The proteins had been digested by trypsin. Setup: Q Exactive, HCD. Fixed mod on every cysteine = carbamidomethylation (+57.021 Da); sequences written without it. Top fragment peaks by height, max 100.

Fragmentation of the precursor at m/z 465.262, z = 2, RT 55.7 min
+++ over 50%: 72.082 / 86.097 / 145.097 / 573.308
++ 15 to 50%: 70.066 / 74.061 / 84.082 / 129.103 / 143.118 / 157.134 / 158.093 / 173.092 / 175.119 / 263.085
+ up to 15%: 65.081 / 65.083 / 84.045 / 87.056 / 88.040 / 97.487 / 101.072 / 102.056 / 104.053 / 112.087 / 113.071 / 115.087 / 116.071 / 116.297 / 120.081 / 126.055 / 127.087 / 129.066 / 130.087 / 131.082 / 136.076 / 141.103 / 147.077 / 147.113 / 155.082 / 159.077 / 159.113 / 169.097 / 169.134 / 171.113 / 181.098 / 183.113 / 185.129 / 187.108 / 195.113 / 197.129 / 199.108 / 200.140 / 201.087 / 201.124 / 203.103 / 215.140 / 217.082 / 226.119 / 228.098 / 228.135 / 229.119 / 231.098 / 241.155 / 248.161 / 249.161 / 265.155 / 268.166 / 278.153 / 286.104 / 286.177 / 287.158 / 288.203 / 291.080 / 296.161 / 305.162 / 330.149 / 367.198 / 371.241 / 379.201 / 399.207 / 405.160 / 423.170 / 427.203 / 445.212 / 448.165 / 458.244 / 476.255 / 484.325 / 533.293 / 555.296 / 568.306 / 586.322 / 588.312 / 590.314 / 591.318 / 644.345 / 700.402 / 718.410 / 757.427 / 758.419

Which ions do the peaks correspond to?
* 147.113 = y(1)
* 278.153 = y(2)
* 379.201 = y(3)
* 476.255 = y(4)
* 573.308 = y(5)
* 287.158 = y(5)^2+
* 644.345 = y(6)
* 757.427 = y(7)
* 173.092 = b(2)
* 286.177 = b(3)
* 129.103 = y(1)-H2O
* 130.087 = y(1)-NH3
* 458.244 = y(4)-H2O
* 555.296 = y(5)-H2O
* 155.082 = b(2)-H2O
* 268.166 = b(3)-H2O
* 74.061 = a(1)
* 145.097 = a(2)
* 296.161 = int(PPT)
* 330.149 = int(PTM)
* 367.198 = int(APPT)
* 427.203 = int(PPTM)
* 70.066 = Imm-P
* 84.082 = Imm-K-NH3
* 86.097 = Imm-L/I
* 104.053 = Imm-M

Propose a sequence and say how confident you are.
TALAPPTMK
Conf.: near certain

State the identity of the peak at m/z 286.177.
You are looking at b(3) at m/z 286.177, which corresponds to the first 3 residues (TAL), charge 1+.

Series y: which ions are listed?
y1, y2, y3, y4, y5, y6 and y7.

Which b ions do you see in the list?
b2 and b3.

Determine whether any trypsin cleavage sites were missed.
There are none.